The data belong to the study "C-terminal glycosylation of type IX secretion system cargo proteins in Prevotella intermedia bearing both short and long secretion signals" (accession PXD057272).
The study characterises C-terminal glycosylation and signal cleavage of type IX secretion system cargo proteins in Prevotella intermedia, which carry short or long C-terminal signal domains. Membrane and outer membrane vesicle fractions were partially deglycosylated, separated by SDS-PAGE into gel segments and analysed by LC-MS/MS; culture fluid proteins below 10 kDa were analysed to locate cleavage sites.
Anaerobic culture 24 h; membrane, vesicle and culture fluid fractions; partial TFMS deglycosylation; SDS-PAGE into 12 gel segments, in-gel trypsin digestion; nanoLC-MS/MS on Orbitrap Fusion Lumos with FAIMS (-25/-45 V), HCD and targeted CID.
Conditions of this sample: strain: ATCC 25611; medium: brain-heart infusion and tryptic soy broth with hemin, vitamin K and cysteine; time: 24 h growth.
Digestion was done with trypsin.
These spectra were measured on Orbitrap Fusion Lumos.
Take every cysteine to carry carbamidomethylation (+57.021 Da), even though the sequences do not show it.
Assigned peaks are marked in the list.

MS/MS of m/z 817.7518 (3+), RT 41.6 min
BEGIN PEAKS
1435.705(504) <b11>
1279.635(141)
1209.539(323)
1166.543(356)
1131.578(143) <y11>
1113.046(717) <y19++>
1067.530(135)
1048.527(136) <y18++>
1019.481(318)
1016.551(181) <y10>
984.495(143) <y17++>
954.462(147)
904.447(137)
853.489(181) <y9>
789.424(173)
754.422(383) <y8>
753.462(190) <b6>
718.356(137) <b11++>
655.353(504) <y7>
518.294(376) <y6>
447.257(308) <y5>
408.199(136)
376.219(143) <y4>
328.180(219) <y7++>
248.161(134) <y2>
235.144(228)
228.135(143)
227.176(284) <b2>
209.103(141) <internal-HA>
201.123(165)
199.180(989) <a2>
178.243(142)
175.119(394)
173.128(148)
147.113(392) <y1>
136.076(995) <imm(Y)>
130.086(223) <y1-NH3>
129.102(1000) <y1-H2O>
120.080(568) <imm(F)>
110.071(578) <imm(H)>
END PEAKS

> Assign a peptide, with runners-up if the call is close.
{"LIEQLRPYCFDYVVHAAGATK": "high, 99%"}

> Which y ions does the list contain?
y1, y2, y4, y5, y6, y7, y8, y9, y10, y11, y17, y18 and y19.